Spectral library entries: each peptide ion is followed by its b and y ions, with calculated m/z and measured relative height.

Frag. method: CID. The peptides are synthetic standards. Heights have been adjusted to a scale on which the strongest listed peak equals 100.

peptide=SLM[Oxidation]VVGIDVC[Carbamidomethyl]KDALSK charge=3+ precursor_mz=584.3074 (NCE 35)
174.118	1	y3 2+
201.123	5	b2
234.145	1	y2
267.150	1	y5 2+
331.198	1	y6 2+
347.229	1	y3
348.159	5	b3
411.213	1	y7 2+
418.266	2	y4
447.227	6	b4
460.747	5	y8 2+
533.293	4	y5
546.296	11	b5
574.803	29	y10 2+
603.313	31	y11 2+
603.317	31	b6
652.848	19	y12 2+
661.388	1	y6
667.328	1	b12 2+
702.382	24	y13 2+
702.847	23	b13 2+
716.401	2	b7
759.389	3	b14 2+
775.899	100	y14 2+
802.905	3	b15 2+
821.419	1	y7
831.428	1	b8
832.442	2	y15 2+
920.487	1	y8
930.496	1	b9
1035.514	1	y9
1090.527	1	b10
1148.598	1	y10
1205.620	1	y11
1304.688	1	y12
1404.686	1	b13

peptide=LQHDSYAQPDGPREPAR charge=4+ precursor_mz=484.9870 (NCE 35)
172.108	1	y3 2+
175.119	1	y1
190.108	1	b3 2+
210.122	1	y5 3+
242.150	1	b2
242.473	1	y6 3+
246.156	1	y2
247.622	1	b4 2+
261.480	1	y7 3+
291.138	1	b5 2+
299.823	1	y8 3+
314.680	1	y5 2+
332.174	13	y9 3+
343.209	1	y3
363.206	2	y6 2+
372.669	2	b6 2+
374.860	1	y10 3+
379.209	1	b3
391.717	20	y7 2+
408.188	5	b7 2+
449.230	6	y8 2+
472.217	26	b8 2+
472.251	26	y4
489.232	1	b13 3+
494.236	1	b4
497.757	100	y9 2+
520.743	1	b9 2+
532.246	1	b14 3+
561.786	18	y10 2+
564.597	1	b15 3+
565.933	1	y15 3+
578.257	3	b10 2+
581.268	2	b5
597.305	14	y11 2+
606.768	1	b11 2+
608.619	1	y16 3+
628.353	1	y5
655.294	1	b12 2+
678.836	2	y12 2+
722.352	1	y13 2+
725.405	1	y6
744.331	4	b6
779.866	1	y14 2+
782.427	1	y7
815.368	3	b7
846.392	1	b15 2+
897.454	1	y8
912.425	1	y16 2+
943.427	2	b8

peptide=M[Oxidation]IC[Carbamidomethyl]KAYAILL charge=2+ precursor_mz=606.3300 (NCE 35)
245.186	14	y2
261.127	1	b2
358.270	2	y3
392.180	1	b6 2+
396.255	1	y7 2+
421.157	1	b3
427.699	6	b7 2+
429.307	1	y4
476.270	1	y8 2+
484.241	58	b8 2+
540.783	100	b9 2+
549.252	5	b4
592.370	1	y5
620.289	1	b5
663.408	1	y6
783.353	3	b6
791.503	1	y7
854.390	11	b7
951.533	2	y8
967.474	46	b8
1064.617	1	y9
1080.558	2	b9

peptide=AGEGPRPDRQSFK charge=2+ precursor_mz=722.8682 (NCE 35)
258.108	1	b3
284.646	1	b6 2+
294.181	1	y2
315.130	1	b4
381.213	1	y3
412.183	1	b5
439.230	1	y7 2+
468.736	1	b9 2+
509.272	2	y4
517.281	1	y8 2+
532.765	2	b10 2+
565.807	2	y9 2+
568.284	6	b6
576.281	5	b11 2+
594.318	45	y10 2+
649.815	18	b12 2+
658.839	100	y11 2+
665.337	22	b7
665.373	22	y5
687.350	1	y12 2+
780.363	32	b8
780.400	32	y6
877.453	5	y7
936.465	3	b9
1033.554	1	y8
1064.523	1	b10
1130.607	1	y9
1151.555	1	b11
1298.624	1	b12
1316.671	1	y11

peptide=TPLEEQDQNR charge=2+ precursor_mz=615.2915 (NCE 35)
175.119	1	y1
199.108	4	b2
289.162	7	y2
312.192	17	b3
330.657	1	y5 2+
395.178	2	y6 2+
417.220	35	y3
441.234	23	b4
459.699	1	y7 2+
516.241	23	y8 2+
532.247	30	y4
564.768	100	y9 2+
570.277	15	b5
660.306	40	y5
698.336	7	b6
789.349	82	y6
813.362	23	b7
918.391	64	y7
941.421	3	b8
1031.475	32	y8
1055.464	2	b9
1128.528	2	y9

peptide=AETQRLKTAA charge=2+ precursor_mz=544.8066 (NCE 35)
161.092	3	y2
201.087	21	b2
262.140	6	y3
302.135	2	b3
330.214	3	y6 2+
390.235	5	y4
394.243	1	y7 2+
414.240	5	b7 2+
430.193	1	b4
444.767	37	y8 2+
464.764	41	b8 2+
500.283	100	b9 2+
503.319	4	y5
509.288	12	y9 2+
586.294	7	b5
659.420	2	y6
699.378	10	b6
787.478	3	y7
827.473	39	b7
888.526	15	y8
928.521	5	b8
999.558	2	b9

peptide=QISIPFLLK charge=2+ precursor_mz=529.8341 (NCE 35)
242.150	4	b2
260.197	2	y2
309.205	1	y5 2+
329.182	2	b3
373.281	1	y3
409.263	1	y7 2+
442.266	6	b4
465.805	4	y8 2+
520.349	14	y4
539.319	1	b5
617.402	100	y5
686.387	1	b6
730.486	4	y6
799.471	2	b7
817.518	15	y7
912.555	3	b8
930.602	3	y8

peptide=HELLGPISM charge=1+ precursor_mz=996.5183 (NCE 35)
350.174	1	y3
380.193	17	b3
447.227	13	y4
493.277	45	b4
504.249	20	y5
550.298	50	b5
617.333	26	y6
647.351	9	b6
730.417	44	y7
760.435	100	b7
847.467	83	b8
859.459	5	y8

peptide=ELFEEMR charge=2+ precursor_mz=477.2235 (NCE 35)
175.119	21	y1
243.134	10	b2
282.626	1	y4 2+
306.159	60	y2
356.160	95	y5 2+
390.202	5	b3
412.702	1	y6 2+
435.202	100	y3
519.245	2	b4
564.245	75	y4
648.288	2	b5
711.313	45	y5
779.328	1	b6
824.397	1	y6

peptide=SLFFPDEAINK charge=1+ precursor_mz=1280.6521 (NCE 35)
374.240	2	y3
445.277	19	y4
495.260	3	b4
574.320	36	y5
592.313	2	b5
689.346	7	y6
707.340	7	b6
786.399	100	y7
836.383	5	b7
907.420	18	b8
933.468	43	y8
1020.504	17	b9
1080.536	40	y9
1134.547	5	b10
1193.620	2	y10

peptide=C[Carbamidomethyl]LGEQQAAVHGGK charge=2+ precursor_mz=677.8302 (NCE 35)
204.134	3	y2
261.156	39	y3
274.122	22	b2
284.664	1	y6 2+
320.182	1	y7 2+
331.143	21	b3
384.212	1	y8 2+
398.215	75	y4
448.241	3	y9 2+
460.186	23	b4
497.283	40	y5
512.762	1	y10 2+
541.273	66	y11 2+
547.756	2	b10 2+
568.320	52	y6
576.267	2	b11 2+
588.245	15	b5
597.815	25	y12 2+
604.777	11	b12 2+
639.357	55	y7
716.303	10	b6
767.416	40	y8
787.340	23	b7
858.377	15	b8
895.474	56	y9
957.446	36	b9
1024.517	19	y10
1081.538	100	y11
1094.505	48	b10
1151.526	8	b11
1194.623	1	y12
1208.548	6	b12

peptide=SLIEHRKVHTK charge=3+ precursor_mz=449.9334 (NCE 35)
147.113	1	y1
193.113	1	y3 2+
201.123	14	b2
248.160	2	y2
290.658	1	b5 2+
306.695	1	y5 2+
314.207	2	b3
368.709	2	b6 2+
384.746	2	y6 2+
385.219	2	y3
432.756	3	b7 2+
443.250	6	b4
453.275	3	y7 2+
482.290	1	b8 2+
484.288	1	y4
517.796	16	y8 2+
550.820	13	b9 2+
574.338	100	y9 2+
580.309	2	b5
601.344	19	b10 2+
612.383	1	y5
630.880	2	y10 2+
736.410	1	b6
768.484	1	y6
864.505	1	b7
905.543	1	y7
963.573	1	b8